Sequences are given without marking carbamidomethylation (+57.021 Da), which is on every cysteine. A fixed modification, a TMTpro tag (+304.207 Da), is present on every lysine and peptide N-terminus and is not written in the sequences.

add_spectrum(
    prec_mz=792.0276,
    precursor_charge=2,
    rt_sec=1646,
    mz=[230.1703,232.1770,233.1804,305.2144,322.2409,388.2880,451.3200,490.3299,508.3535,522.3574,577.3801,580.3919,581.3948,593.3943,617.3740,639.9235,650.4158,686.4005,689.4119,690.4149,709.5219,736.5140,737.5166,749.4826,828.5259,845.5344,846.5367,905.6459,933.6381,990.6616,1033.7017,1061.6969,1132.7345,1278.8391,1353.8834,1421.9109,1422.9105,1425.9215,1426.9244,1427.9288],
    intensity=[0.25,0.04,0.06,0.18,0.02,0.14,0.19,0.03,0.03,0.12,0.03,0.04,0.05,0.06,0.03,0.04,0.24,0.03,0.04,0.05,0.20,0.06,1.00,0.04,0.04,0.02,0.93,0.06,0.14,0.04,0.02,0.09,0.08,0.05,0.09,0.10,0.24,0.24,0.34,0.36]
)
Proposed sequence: KPVGAAK, 99%
PTMs: only the fixed ones
Theoretical neutral mass: 1582.0388 Da
Explained intensity: 58%
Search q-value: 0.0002
Protein: Histone H1.2 (H1-2, P16403)
Species: Homo sapiens
Order not shown by the fragments: none
Matched peaks: 305.2144 tag ion; 451.3200 y1; 522.3574 y2; 593.3943 y3; 650.4158 y4; 709.5219 a1; 737.5166 b1; 749.4826 y5; 846.5367 y6; 905.6459 a3; 933.6381 b3; 990.6616 b4; 1033.7017 a5; 1061.6969 b5; 1132.7345 b6

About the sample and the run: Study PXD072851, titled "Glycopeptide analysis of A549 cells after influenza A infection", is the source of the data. Experimental condition: organism: Homo sapiens; influenza A virus; strain: A549; material: cells; fraction: F13. Proteins were cut into peptides with trypsin. Fragment ions were generated by HCD.